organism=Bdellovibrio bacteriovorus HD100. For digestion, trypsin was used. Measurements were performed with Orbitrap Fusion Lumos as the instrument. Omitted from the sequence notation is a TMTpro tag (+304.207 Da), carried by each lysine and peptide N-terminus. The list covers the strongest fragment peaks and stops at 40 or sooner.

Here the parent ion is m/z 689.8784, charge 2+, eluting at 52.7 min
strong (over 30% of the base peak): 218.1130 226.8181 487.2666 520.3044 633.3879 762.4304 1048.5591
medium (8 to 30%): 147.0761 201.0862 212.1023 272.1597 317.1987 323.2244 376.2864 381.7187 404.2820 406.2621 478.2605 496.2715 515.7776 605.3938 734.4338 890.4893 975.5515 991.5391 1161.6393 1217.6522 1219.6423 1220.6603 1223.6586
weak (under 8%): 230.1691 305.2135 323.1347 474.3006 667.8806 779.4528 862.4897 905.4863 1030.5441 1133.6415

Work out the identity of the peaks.
m/z 147.0761: y1+
m/z 218.1130: y2+
m/z 406.2621: b1+
m/z 520.3044: b2+
m/z 633.3879: b3+
m/z 762.4304: b4+
m/z 890.4893: b5+
m/z 991.5391: b6+
m/z 1048.5591: b7+
m/z 1161.6393: b8+
m/z 201.0862: y2-NH3+
m/z 1030.5441: b7-H2O+
m/z 605.3938: a3+
m/z 734.4338: a4+
m/z 862.4897: a5+
m/z 1133.6415: a8+
m/z 272.1597: internal TGL
m/z 305.2135: tag ion

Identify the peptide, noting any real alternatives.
{"TNLEQTGLAQ": 0.99}

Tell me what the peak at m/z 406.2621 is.
At m/z 406.2621 the ion is b1+, which denotes the first residue (T), charge 1+.

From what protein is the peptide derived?
Putative auxin-regulated protein (Bd1990, Q6MLL7), residues 497 to 506.

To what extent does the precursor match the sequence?
The calculated m/z equals 689.8785; accordingly, the error equals -0.1 ppm.